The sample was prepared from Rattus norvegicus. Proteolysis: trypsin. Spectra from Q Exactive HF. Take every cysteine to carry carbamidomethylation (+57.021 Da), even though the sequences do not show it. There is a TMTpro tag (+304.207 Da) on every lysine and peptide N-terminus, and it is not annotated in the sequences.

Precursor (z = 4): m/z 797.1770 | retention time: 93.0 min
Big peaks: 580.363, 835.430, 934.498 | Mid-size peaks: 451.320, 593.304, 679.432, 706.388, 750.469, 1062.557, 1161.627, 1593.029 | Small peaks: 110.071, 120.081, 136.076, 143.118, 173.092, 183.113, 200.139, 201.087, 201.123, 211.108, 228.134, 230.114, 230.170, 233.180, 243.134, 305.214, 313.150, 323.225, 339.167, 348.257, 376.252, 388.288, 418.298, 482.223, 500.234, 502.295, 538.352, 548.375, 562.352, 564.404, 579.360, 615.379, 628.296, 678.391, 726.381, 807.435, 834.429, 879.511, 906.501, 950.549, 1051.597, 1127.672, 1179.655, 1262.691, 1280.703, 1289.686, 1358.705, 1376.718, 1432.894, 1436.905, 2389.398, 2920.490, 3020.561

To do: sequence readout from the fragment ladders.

The precursor appears at m/z 797.1770 with charge 4+; its neutral mass is 3184.679 Da.

The y ladder begins at 19.018 (water plus a proton) and is read from the C-terminus:
y1 451.320: +432.302 = K(+304.21)
y2 580.363: +129.043 = E
y3 679.432: +99.069 = V
y4 750.469: +71.037 = A
y5 879.511: +129.042 = E
y6 950.549: +71.038 = A
y7 1051.597: +101.048 = T
y8 1179.655: +128.058 = Q
y9 1280.703: +101.048 = T
Last y ion to MH+: 1904.98 = a stretch of undetermined residues

b-ion series, N-terminus onward, starting at 1.007 (a proton):
b1 376.252: +375.245 = A with the terminal +304.21
b3 593.304: +217.052 = maybe C(+57.02) + G; order not shown
b4 706.388: +113.084 = L/I
b5 835.430: +129.042 = E
b6 934.498: +99.068 = V
b7 1062.557: +128.059 = Q
b8 1161.627: +99.070 = V
b9 1289.686: +128.059 = Q
b10 1376.718: +87.032 = S

Between the cleavages of b 1376.718 and y 1280.703, by the precursor mass: 529.27 = a stretch of undetermined residues

These steps get as far as A<217.052>LEVQVQS<529.27>TQTAEAVEK, leaving the gaps open. Read L as L or I.

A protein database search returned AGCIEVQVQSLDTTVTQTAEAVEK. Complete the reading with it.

GC(cam) weighs 217.052, for the gap of 217.052.
LDTTV weighs 529.275, for the gap of 529.27.
The whole peptide comes to 3184.678 Da, against 3184.679 measured.

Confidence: 0.99
Identified fragments: [(173.092, "internal TA"), (183.113, "internal SL-H2O"), (200.139, "internal VQ-CO"), (201.087, "internal AE"), (201.123, "internal SL"), (228.134, "internal VQ"), (230.114, "internal TQ"), (243.134, "internal IE"), (305.214, "whole tag"), (348.257, "a1"), (376.252, "b1"), (451.320, "y1"), (562.352, "y2-H2O"), (580.363, "y2"), (593.304, "b3"), (678.391, "a4"), (679.432, "y3"), (706.388, "b4"), (750.469, "y4"), (807.435, "a5"), (835.430, "b5"), (879.511, "y5"), (906.501, "a6"), (934.498, "b6"), (950.549, "y6"), (1051.597, "y7"), (1062.557, "b7"), (1161.627, "b8"), (1179.655, "y8"), (1262.691, "y9-H2O"), (1280.703, "y9"), (1289.686, "b9"), (1358.705, "b10-H2O"), (1376.718, "b10")]